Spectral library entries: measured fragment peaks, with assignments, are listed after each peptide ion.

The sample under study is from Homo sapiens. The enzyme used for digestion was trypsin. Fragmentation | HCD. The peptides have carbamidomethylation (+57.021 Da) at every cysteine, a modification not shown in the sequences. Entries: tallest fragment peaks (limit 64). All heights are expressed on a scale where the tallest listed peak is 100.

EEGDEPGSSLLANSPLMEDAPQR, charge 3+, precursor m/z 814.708
101.071 ... 10 (imm. Q) / 102.056 ... 17 (a1+) / 120.081 ... 44 / 136.076 ... 48 / 143.118 ... 14
147.113 ... 12 / 171.113 ... 10 / 173.128 ... 12 / 175.120 ... 29 (y1+) / 183.150 ... 17
185.166 ... 12 / 199.181 ... 10 / 211.145 ... 14 / 231.098 ... 14 (a2+) / 233.165 ... 71
234.124 ... 12 / 235.108 ... 16 / 241.082 ... 21 (b2-H2O+) / 259.092 ... 13 (b2+) / 261.160 ... 72
302.098 ... 13 (int(EGD)) / 332.198 ... 81 / 333.177 ... 10 / 400.231 ... 40 (y3+) / 403.270 ... 12
413.131 ... 35 (b4-H2O+) / 434.227 ... 17 / 471.270 ... 39 (y4+) / 528.762 ... 58 (y9++) / 542.171 ... 10 (b5-H2O+)
560.185 ... 11 (b5+) / 565.263 ... 13 / 586.298 ... 26 (y5+) / 587.293 ... 10 / 617.323 ... 48
650.368 ... 18 / 666.315 ... 25 / 698.857 ... 31 / 715.338 ... 37 (y6+) / 765.393 ... 14
779.431 ... 12 / 795.357 ... 29 / 827.435 ... 16 / 828.419 ... 11 / 846.375 ... 40 (y7+)
880.418 ... 51 / 908.441 ... 23 / 933.468 ... 24 (y18-NH3++) / 959.461 ... 14 (y8+) / 979.490 ... 48
980.472 ... 12 / 1001.402 ... 13 (b10+) / 1037.482 ... 11 / 1056.519 ... 70 (y9+) / 1058.508 ... 11
1142.553 ... 33 / 1144.541 ... 10 / 1197.524 ... 14 / 1199.570 ... 100 / 1233.649 ... 24
1257.584 ... 13 (y11+) / 1298.642 ... 23 / 1299.621 ... 11 / 1369.671 ... 29
Probability correct: 99%

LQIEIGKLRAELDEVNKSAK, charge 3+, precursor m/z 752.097
120.081 ... 4 / 129.102 ... 60 (y1-H2O+) / 131.071 ... 9 / 131.118 ... 27 / 133.086 ... 59
136.076 ... 7 / 147.113 ... 8 (y1+) / 165.091 ... 4 / 175.096 ... 9 / 175.119 ... 8
177.112 ... 23 / 209.118 ... 4 / 218.150 ... 4 (y2+) / 221.139 ... 8 / 225.124 ... 23 (b2-NH3+)
230.150 ... 13 / 233.190 ... 9 / 235.133 ... 4 / 242.150 ... 99 (b2+) / 277.216 ... 38
305.182 ... 16 (y3+) / 321.242 ... 11 / 355.234 ... 7 (b3+) / 356.218 ... 3 (int(IEI)) / 484.278 ... 16 (b4+)
591.007 ... 3 / 626.375 ... 3 (b11++) / 671.716 ... 20 (y18+++) / 708.398 ... 16 / 714.403 ... 10 (y19+++)
726.396 ... 3 / 735.490 ... 14 / 736.903 ... 4 (y13++) / 740.417 ... 16 / 740.753 ... 26
746.094 ... 14 (precursor-H2O+++) / 747.150 ... 9 / 747.397 ... 14 / 775.434 ... 3 (y7+) / 782.084 ... 3
800.956 ... 3 (y14++) / 801.455 ... 7 / 810.758 ... 3 / 829.466 ... 29 (y15++) / 829.968 ... 33 (y15++ iso1)
848.454 ... 10 / 877.984 ... 3 / 886.008 ... 35 (y16++) / 891.472 ... 14 / 919.148 ... 8
925.152 ... 35 / 925.487 ... 88 / 931.466 ... 10 / 934.011 ... 7 / 941.518 ... 3 (y17-H2O++)
942.526 ... 4 / 943.024 ... 7 / 950.529 ... 57 (y17++) / 975.550 ... 4 (b17++) / 998.059 ... 9 (y18-H2O++)
1007.071 ... 100 (y18++) / 1062.584 ... 4 (y19-NH3++) / 1063.082 ... 7 (y19-NH3++ iso1) / 1071.600 ... 3
Probability correct: 99%